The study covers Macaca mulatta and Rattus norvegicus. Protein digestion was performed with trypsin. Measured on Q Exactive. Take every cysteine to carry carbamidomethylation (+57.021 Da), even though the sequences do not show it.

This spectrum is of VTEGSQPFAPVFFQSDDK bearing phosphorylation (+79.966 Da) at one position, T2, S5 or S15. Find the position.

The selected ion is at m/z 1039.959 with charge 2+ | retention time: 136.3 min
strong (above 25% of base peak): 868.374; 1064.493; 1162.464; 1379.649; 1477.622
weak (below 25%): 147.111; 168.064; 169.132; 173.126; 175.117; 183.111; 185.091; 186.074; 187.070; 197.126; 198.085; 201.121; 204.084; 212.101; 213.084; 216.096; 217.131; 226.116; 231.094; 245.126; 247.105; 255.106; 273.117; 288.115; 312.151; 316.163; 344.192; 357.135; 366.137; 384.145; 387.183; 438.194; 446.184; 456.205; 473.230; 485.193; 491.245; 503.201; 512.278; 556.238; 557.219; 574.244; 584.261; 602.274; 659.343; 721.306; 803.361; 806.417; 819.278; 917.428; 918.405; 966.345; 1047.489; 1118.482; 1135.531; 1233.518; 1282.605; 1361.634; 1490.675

y7 at 966.345, y9 at 1162.464 and y12 at 1477.622: consistent with S15, not with S5. What is seen for y7 at 966.345, y9 at 1162.464 and y12 at 1477.622 fits S15 and does not fit T2. The site is S15, that is, VTEGSQPFAPVFFQS[Phospho]DDK.

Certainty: 99%
Peak assignments:
- 147.11: y1
- 819.28: y6
- 966.35: y7
- 1162.46: y9
- 1233.52: y10
- 1477.62: y12
- 201.12: b2
- 387.18: b4
- 602.27: b6
- 917.43: b9
- 446.18: y4-H3PO4
- 574.24: y5-H3PO4
- 721.31: y6-H3PO4
- 868.37: y7-H3PO4
- 1064.49: y9-H3PO4
- 1135.53: y10-H3PO4
- 1282.61: y11-H3PO4
- 1379.65: y12-H3PO4
- 183.11: b2-H2O
- 312.15: b3-H2O
- 456.21: b5-H2O
- 584.26: b6-H2O
- 173.13: a2
- 169.13: internal PV-CO
- 187.07: internal EG
- 197.13: internal PV
- 198.09: internal SQ-H2O
- 213.08: internal TE-H2O
- 216.10: internal SQ
- 217.13: internal PF-CO
- 226.12: internal QP
- 231.09: internal TE
- 245.13: internal PF
- 255.11: internal GSQ-H2O
- 273.12: internal GSQ
- 288.12: internal TEG
- 316.16: internal PFA
- 344.19: internal PVF
- 512.28: internal PFAPV
- 659.34: internal PFAPVF